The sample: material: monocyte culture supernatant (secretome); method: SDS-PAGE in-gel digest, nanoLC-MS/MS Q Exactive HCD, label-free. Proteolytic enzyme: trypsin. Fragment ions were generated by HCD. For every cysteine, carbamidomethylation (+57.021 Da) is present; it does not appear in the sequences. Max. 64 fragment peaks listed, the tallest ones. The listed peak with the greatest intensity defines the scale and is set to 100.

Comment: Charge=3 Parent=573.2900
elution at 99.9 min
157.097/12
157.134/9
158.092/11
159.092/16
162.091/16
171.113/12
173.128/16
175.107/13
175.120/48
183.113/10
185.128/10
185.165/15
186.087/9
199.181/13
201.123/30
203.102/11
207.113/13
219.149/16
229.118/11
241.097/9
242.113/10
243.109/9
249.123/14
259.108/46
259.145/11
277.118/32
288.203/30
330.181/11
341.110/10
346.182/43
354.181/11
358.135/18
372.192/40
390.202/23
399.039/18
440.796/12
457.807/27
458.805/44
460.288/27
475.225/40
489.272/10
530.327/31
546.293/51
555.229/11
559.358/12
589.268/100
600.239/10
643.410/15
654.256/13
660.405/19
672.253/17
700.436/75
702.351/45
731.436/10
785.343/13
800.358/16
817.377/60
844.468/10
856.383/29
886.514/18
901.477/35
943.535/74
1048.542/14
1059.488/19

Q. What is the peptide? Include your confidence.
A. {"(+42.01)-FSLVGIGGQDLNEGNR": 0.99}

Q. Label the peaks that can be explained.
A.
* 157.097 = internal VG
* 158.092 = y1-NH3+
* 162.091 = a1+
* 171.113 = internal GI
* 173.128 = internal SL-CO
* 175.120 = y1+
* 183.113 = internal SL-H2O
* 186.087 = internal GQ
* 201.123 = internal SL
* 229.118 = internal DL
* 243.109 = internal GGQ
* 249.123 = a2+
* 259.108 = b2-H2O+
* 277.118 = b2+
* 346.182 = y3+
* 358.135 = internal GGQD
* 372.192 = b3-H2O+
* 390.202 = b3+
* 475.225 = y4+
* 489.272 = b4+
* 546.293 = b5+
* 589.268 = y5+
* 702.351 = y6+
* 800.358 = y7-NH3+
* 817.377 = y7+
* 901.477 = b9+
* 1059.488 = y10+